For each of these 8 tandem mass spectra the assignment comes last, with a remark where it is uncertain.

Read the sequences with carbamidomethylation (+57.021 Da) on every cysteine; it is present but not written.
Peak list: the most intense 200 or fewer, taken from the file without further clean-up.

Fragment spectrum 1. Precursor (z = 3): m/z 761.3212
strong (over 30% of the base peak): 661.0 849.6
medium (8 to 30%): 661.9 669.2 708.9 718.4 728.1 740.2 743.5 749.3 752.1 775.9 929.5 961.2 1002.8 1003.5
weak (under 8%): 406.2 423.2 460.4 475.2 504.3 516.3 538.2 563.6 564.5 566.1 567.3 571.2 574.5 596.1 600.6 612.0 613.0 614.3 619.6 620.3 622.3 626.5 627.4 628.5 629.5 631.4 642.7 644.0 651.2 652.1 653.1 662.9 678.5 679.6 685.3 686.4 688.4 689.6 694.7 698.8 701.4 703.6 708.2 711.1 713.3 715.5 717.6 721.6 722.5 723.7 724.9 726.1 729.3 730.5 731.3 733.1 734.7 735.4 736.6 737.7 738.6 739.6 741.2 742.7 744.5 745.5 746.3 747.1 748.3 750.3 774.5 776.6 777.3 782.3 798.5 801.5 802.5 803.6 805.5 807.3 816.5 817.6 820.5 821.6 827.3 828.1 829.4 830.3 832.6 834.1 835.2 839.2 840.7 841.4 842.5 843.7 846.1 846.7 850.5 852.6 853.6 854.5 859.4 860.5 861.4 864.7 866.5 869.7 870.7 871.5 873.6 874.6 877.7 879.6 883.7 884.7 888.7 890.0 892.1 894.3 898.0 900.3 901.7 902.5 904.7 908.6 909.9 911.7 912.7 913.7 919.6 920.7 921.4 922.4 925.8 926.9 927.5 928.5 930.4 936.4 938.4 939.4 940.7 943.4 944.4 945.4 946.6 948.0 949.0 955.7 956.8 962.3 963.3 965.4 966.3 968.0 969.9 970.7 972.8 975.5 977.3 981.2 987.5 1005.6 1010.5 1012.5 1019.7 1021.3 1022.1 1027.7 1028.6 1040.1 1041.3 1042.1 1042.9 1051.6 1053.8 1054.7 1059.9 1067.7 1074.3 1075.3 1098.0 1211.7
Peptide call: EFFCFDDPPGPHDSIEESR via the M+1 peak
Estimated confidence: fairly high, 90%
Calculated mass: 2279.9430 Da
Bond coverage: 6 of 18
Observed mass: 2280.942 Da (M+1 peak)
Peak annotations:
* 661.0 = y(12)^2+
* 669.2 = y(17)^3+
* 718.4 = y(13)^2+
* 775.9 = y(14)^2+
* 849.6 = y(15)^2+
* 929.5 = y(16)^2+
* 961.2 = b(7)
* 962.3 = b(7) 13C
* 1002.8 = y(17)^2+

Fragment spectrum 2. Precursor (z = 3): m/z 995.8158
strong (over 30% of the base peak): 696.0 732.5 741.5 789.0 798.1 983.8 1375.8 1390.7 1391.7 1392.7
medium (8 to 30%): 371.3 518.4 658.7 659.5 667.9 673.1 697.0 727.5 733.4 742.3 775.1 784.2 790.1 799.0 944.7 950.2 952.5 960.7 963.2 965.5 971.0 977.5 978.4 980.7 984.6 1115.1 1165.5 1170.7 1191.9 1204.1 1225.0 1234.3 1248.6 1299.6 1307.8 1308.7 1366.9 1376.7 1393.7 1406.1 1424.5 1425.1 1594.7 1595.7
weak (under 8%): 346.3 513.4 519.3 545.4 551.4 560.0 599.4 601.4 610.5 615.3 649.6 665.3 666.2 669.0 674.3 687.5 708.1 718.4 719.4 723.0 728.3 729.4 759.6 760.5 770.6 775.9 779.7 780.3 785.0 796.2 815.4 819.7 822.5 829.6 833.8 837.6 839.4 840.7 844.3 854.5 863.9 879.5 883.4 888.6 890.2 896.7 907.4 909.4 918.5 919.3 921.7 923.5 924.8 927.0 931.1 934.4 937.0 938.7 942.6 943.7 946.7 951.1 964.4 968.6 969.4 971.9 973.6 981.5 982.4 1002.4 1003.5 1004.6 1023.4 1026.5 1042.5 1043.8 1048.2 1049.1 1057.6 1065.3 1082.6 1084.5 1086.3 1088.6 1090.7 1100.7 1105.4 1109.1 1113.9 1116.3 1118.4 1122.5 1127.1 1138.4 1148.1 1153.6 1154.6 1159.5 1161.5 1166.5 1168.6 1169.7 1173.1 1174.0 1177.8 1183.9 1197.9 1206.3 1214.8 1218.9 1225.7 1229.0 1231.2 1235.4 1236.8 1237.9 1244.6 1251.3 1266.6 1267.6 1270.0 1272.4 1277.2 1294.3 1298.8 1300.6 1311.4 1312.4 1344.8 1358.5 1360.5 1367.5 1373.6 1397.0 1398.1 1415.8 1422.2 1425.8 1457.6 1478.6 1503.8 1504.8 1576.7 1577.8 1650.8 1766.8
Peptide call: HPEFEAGNVHTDFIPQYNEQLFPVR via the M+1 peak
Estimated confidence: fairly high, 90%
Calculated mass: 2983.4253 Da
Bond coverage: 11 of 24
Observed mass: 2984.426 Da (M+1 peak)
Peak annotations:
* 371.3 = y(3)
* 518.4 = y(4)
* 658.7 = b(12)-18^2+
* 667.9 = b(12)^2+
* 696.0 = y(11)^2+
* 732.5 = b(13)-18^2+
* 741.5 = b(13)^2+
* 789.0 = b(14)-18^2+
* 798.1 = b(14)^2+
* 888.6 = y(7)
* 950.2 = y(24)^3+
* 1118.4 = b(10)
* 1165.5 = y(9)
* 1166.5 = y(9) 13C
* 1234.3 = b(21)^2+
* 1307.8 = b(22)^2+
* 1366.9 = y(23)-18^2+
* 1375.8 = y(23)^2+
* 1390.7 = y(11)
* 1391.7 = y(11) 13C
* 1406.1 = b(24)^2+
* 1424.5 = y(24)^2+
* 1503.8 = y(12)
* 1504.8 = y(12) 13C
* 1594.7 = b(14)
* 1650.8 = y(13)

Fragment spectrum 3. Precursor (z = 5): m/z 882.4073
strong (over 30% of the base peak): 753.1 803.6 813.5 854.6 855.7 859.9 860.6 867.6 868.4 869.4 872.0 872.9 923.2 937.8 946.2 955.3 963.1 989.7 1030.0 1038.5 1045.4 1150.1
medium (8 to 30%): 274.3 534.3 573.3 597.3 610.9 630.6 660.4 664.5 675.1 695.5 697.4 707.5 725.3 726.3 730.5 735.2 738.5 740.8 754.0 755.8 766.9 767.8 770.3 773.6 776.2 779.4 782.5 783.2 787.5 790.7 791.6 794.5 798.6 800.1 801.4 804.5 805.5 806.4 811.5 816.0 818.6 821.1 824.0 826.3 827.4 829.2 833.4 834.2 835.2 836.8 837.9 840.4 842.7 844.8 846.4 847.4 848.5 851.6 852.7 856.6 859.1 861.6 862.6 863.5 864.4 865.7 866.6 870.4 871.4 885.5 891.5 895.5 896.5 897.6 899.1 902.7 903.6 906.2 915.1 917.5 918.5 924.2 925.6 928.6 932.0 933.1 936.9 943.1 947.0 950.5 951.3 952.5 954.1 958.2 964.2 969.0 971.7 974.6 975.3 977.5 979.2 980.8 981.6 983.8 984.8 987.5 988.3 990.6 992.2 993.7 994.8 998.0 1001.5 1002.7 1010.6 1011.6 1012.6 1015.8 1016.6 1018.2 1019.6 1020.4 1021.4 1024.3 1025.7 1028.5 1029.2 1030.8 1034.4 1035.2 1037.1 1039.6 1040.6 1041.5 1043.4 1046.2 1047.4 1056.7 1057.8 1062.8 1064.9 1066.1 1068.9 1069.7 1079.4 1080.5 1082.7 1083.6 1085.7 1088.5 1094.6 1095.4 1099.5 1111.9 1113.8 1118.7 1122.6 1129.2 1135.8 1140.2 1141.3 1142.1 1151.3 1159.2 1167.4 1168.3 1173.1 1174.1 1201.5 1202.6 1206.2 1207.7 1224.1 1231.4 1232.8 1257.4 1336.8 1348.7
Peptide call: ETDNMESDANHNKLTEMINELSTALTGVKHEQEYMEVR via the M+1 peak
Estimated confidence: very low, 25%
Alternatives: ETDN[+0.9840]MESDANHNKLTEMINELSTALTGVKHEQEYMEVR (very low, 15%); ETDNMESDANHN[+0.9840]KLTEMINELSTALTGVKHEQEYMEVR (very low, 15%); ETDNMESDAN[+0.9840]HNKLTEMINELSTALTGVKHEQEYMEVR (very low, 15%); something unlisted (very low, 30%)
Observed mass: 4407.000 Da (M+1 peak)
Peak annotations under the best match:
* 274.3 = y(2)
* 534.3 = y(4)
* 697.4 = y(5)
* 753.1 = y(12)^2+
* 803.6 = y(13)^2+
* 826.3 = y(6)
* 946.2 = y(16)^2+
* 989.7 = y(17)^2+
* 1083.6 = y(8)
* 1094.6 = b(19)^2+
* 1150.1 = b(20)-18^2+
* 1348.7 = y(10)

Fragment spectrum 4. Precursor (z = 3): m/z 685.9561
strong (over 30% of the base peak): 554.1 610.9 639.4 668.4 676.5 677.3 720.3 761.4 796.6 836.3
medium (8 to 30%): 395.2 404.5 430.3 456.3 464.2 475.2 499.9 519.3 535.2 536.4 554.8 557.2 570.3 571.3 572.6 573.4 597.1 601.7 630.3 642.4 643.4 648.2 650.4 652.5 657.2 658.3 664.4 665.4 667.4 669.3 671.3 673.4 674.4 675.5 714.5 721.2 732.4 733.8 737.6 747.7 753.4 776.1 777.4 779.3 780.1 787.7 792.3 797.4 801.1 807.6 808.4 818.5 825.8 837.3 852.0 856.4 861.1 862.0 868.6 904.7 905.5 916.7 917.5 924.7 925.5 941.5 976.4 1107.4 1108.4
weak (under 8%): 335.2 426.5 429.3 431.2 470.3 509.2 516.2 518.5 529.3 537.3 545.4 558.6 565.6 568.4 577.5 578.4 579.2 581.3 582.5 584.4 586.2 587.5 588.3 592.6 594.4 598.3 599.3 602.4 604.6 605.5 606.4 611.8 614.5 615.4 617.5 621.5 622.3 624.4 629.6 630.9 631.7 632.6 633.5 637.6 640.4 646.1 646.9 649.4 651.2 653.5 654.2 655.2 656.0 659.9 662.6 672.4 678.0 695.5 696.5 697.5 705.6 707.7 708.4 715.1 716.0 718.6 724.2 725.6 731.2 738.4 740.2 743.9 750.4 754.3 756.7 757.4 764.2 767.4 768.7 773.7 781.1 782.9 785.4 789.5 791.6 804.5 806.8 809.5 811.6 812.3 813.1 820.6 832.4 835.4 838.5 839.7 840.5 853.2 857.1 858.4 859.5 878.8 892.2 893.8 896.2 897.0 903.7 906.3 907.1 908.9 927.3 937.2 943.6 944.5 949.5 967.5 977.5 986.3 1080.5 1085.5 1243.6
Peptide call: RFDCPSESGALGDQ[+0.9840]AECR
Estimated confidence: high, 98%
Calculated mass: 2054.8422 Da
Bond coverage: 9 of 17
Observed mass: 2054.846 Da
Peak annotations:
* 335.2 = y(2)
* 464.2 = y(3)
* 535.2 = y(4)
* 554.1 = b(10)^2+
* 579.2 = b(4)
* 610.9 = b(11)^2+
* 639.4 = b(12)^2+
* 664.4 = y(5)
* 665.4 = y(5) 13C
* 676.5 = b(5)
* 761.4 = b(14)^2+
* 779.3 = y(6)
* 780.1 = y(6) 13C
* 796.6 = b(15)^2+
* 836.3 = y(7)
* 837.3 = y(7) 13C
* 941.5 = b(17)^2+ or y(17)-18^2+
* 949.5 = y(8)

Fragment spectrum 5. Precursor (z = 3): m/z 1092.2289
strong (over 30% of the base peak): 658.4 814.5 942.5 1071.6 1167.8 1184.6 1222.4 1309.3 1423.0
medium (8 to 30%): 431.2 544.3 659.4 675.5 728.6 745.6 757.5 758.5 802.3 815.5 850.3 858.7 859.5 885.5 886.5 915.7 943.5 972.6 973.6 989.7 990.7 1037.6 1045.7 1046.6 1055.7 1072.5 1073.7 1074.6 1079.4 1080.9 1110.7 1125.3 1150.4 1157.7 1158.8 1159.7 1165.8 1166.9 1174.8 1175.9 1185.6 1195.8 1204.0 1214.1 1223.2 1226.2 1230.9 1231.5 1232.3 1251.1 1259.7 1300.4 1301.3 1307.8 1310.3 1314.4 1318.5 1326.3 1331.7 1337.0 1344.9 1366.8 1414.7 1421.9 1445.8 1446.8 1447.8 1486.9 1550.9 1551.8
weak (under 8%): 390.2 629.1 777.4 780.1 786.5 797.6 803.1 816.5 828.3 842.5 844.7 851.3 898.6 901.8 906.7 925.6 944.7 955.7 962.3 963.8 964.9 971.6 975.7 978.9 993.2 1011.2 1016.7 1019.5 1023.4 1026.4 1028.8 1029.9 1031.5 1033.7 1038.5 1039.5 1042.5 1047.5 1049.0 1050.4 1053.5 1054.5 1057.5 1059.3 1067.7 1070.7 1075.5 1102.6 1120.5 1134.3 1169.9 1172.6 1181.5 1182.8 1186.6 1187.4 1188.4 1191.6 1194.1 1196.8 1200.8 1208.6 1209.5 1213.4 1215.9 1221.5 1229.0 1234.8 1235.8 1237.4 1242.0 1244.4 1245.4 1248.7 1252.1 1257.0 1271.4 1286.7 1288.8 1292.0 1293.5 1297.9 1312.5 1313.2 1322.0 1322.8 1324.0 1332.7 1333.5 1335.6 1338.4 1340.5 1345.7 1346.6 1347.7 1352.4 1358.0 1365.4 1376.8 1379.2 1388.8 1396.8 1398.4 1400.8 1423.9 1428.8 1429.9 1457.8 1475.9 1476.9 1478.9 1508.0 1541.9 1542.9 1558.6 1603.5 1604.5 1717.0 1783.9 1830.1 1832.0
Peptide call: ILDSNKN[+0.9840]GEINFQELINFIEGAGVNLQQR
Estimated confidence: low, 40%
Alternatives: ILDSNKNGEIN[+0.9840]FQELINFIEGAGVNLQQR (very low, 25%); ILDSNKNGEINFQ[+0.9840]ELINFIEGAGVNLQQR (very low, 15%); something unlisted (very low, 20%)
Too few site-determining ions to place the modification firmly.
Observed mass: 3273.665 Da
Peak annotations under the best match:
* 431.2 = y(3)
* 544.3 = y(4)
* 658.4 = y(5)
* 659.4 = y(5) 13C
* 757.5 = y(6)
* 786.5 = b(7)
* 802.3 = b(14)^2+
* 814.5 = y(7)
* 815.5 = y(7) 13C
* 885.5 = y(8)
* 886.5 = y(8) 13C
* 915.7 = b(16)^2+
* 942.5 = y(9)
* 943.5 = y(9) 13C
* 972.6 = b(17)^2+ or b(9)
* 1053.5 = y(10)-18
* 1071.6 = y(10)
* 1072.5 = y(10) 13C
* 1184.6 = y(11)
* 1185.6 = y(11) 13C
* 1195.8 = b(21)^2+
* 1259.7 = b(23)^2+
* 1300.4 = b(24)-18^2+
* 1309.3 = b(24)^2+
* 1331.7 = y(12)
* 1332.7 = y(12) 13C
* 1423.0 = b(26)^2+
* 1428.8 = y(13)-17
* 1429.9 = y(13)-17 13C
* 1445.8 = y(13)
* 1446.8 = y(13) 13C
* 1486.9 = b(27)^2+
* 1550.9 = b(28)^2+

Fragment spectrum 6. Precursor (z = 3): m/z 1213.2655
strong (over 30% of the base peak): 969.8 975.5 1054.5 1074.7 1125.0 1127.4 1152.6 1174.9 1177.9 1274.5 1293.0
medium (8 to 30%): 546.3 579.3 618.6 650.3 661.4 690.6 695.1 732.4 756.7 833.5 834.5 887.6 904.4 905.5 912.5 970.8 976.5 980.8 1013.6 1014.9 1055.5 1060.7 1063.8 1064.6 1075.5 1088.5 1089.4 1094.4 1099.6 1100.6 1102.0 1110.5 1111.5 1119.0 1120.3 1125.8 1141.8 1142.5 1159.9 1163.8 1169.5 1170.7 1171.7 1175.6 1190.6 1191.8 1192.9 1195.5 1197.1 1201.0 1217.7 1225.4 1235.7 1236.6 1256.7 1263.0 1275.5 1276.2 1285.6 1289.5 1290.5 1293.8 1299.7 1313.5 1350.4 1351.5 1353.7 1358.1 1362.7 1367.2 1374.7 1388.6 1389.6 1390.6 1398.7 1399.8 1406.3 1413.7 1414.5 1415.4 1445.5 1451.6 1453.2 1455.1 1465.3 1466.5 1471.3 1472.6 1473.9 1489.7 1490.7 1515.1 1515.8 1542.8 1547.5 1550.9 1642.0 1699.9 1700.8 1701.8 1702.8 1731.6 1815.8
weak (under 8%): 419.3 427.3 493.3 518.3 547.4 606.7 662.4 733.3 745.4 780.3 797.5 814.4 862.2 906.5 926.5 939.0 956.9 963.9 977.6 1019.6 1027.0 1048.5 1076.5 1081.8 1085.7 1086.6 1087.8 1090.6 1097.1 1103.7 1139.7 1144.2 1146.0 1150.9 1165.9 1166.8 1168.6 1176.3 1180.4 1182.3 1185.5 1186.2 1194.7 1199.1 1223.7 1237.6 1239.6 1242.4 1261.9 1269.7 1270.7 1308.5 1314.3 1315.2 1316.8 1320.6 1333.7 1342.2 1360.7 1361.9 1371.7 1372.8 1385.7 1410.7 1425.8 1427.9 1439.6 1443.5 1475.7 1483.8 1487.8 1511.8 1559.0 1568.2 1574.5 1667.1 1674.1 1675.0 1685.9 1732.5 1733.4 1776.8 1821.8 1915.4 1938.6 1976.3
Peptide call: DVFDGYIQ[+0.9840]DHVVTPLPAEELYFIAATADKQDR
Estimated confidence: medium, 75%
Alternatives: DVFDGYIQDHVVTPLPAEELYFIAATADKQDR via the M+1 peak (very low, 15%)
Observed mass: 3636.775 Da
Peak annotations under the best match:
* 546.3 = y(4)
* 547.4 = y(4) 13C
* 661.4 = y(5)
* 662.4 = y(5) 13C
* 732.4 = y(6)
* 733.3 = y(6) 13C
* 833.5 = y(7)
* 834.5 = y(7) 13C
* 904.4 = y(8)
* 905.5 = y(8) 13C
* 969.8 = y(17)^2+
* 975.5 = y(9)
* 976.5 = y(9) 13C
* 1054.5 = b(9)
* 1055.5 = b(9) 13C
* 1074.7 = y(19)^2+
* 1088.5 = y(10)
* 1125.0 = y(20)^2+
* 1174.9 = y(21)^2+
* 1235.7 = y(11)
* 1293.0 = y(23)^2+
* 1350.4 = y(24)^2+
* 1371.7 = b(12)-18
* 1372.8 = b(12)-18 13C
* 1398.7 = y(12)
* 1399.8 = y(12) 13C
* 1471.3 = y(26)^2+
* 1472.6 = b(13)-18
* 1489.7 = b(27)^2+
* 1490.7 = b(13)
* 1511.8 = y(13)

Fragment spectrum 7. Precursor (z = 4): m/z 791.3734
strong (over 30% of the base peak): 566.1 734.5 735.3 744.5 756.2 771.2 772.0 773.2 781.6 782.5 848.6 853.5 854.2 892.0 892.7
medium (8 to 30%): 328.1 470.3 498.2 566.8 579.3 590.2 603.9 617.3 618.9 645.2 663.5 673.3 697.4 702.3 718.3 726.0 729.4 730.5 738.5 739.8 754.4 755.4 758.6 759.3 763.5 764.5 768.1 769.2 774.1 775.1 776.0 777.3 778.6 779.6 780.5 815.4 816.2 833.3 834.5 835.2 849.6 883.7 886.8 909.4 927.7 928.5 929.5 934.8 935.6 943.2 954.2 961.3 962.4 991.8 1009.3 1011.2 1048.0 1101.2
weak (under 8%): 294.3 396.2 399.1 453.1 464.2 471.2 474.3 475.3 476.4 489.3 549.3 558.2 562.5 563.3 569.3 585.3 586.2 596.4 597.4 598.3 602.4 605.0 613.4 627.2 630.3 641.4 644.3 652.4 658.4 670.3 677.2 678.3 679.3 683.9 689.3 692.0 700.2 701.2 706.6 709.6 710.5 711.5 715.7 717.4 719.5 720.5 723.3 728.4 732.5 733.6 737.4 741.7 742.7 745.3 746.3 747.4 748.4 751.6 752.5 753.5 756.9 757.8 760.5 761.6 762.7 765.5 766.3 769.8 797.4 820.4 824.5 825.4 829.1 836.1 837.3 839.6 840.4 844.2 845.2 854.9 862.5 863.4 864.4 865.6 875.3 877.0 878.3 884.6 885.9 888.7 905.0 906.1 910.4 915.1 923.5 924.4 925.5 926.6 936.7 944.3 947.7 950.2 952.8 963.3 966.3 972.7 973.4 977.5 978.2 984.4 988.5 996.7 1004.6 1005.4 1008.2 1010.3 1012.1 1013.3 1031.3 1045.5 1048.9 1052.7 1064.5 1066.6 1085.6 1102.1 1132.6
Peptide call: MGGGGEDGGDQPSYSAPAFSQRPQVIGRPSR via the M+1 peak
Estimated confidence: medium, 80%
Alternatives: something unlisted (very low, 20%)
Observed mass: 3161.464 Da (M+1 peak)
Peak annotations:
* 489.3 = b(6)
* 566.1 = y(15)^3+
* 718.3 = b(9)
* 773.2 = b(17)-18^2+
* 782.5 = b(17)^2+
* 833.3 = b(10)
* 848.6 = y(15)^2+
* 853.5 = y(24)^3+
* 927.7 = y(17)^2+
* 934.8 = b(20)^2+ or y(26)^3+
* 943.2 = b(11)-18
* 961.3 = b(11)
* 962.4 = b(11) 13C
* 1101.2 = y(20)^2+

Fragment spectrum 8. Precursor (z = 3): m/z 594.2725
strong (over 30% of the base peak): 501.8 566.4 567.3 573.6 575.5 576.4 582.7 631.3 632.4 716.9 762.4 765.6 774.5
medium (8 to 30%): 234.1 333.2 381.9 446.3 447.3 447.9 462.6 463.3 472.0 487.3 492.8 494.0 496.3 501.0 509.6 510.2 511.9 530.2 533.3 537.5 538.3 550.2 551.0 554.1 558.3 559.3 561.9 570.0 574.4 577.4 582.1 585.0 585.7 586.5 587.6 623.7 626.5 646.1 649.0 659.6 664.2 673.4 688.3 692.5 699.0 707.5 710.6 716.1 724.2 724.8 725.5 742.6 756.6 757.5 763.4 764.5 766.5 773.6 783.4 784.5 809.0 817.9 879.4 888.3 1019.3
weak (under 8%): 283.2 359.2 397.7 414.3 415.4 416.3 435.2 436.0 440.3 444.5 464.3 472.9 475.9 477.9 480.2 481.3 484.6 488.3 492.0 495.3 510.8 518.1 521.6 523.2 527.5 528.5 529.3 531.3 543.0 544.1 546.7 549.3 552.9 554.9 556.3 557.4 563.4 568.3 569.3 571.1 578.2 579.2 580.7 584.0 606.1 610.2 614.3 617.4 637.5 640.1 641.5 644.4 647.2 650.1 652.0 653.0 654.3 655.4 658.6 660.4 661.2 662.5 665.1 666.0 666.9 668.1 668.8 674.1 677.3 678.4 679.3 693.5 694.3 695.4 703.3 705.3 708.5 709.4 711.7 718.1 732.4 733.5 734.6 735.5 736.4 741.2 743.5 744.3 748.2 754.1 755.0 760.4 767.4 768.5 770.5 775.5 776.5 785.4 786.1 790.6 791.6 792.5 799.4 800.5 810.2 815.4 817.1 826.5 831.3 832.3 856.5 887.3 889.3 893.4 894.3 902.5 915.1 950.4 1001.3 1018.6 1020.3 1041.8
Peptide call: DDKGNWN[+0.9840]GMMGQLVSK
Estimated confidence: high, 98%
Calculated mass: 1779.7920 Da
Bond coverage: 10 of 15
Observed mass: 1779.796 Da
Peak annotations:
* 234.1 = y(2)
* 333.2 = y(3)
* 446.3 = y(4)
* 447.3 = y(8)^2+
* 510.2 = b(9)^2+
* 530.2 = b(5)
* 531.3 = b(5) 13C
* 533.3 = y(10)^2+
* 575.5 = b(10)^2+
* 626.5 = y(11)^2+
* 631.3 = y(6)
* 632.4 = y(6) 13C
* 724.8 = b(13)^2+
* 762.4 = y(7)
* 763.4 = y(7) 13C
* 765.6 = b(14)-18^2+
* 774.5 = b(14)^2+
* 817.9 = b(15)^2+
* 831.3 = b(7)
* 888.3 = b(8)
* 889.3 = b(8) 13C
* 893.4 = y(8)
* 894.3 = y(8) 13C
* 1019.3 = b(9)
* 1020.3 = b(9) 13C

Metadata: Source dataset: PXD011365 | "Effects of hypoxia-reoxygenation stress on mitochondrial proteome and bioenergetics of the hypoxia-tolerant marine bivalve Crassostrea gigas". Origin (species): Magallana gigas. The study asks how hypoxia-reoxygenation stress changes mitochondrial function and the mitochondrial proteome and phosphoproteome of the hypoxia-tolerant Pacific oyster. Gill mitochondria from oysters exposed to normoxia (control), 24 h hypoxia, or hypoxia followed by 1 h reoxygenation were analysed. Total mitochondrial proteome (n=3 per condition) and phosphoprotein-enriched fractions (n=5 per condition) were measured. The digestion used trypsin. Expect fragment mass errors of up to 0.5 m/z.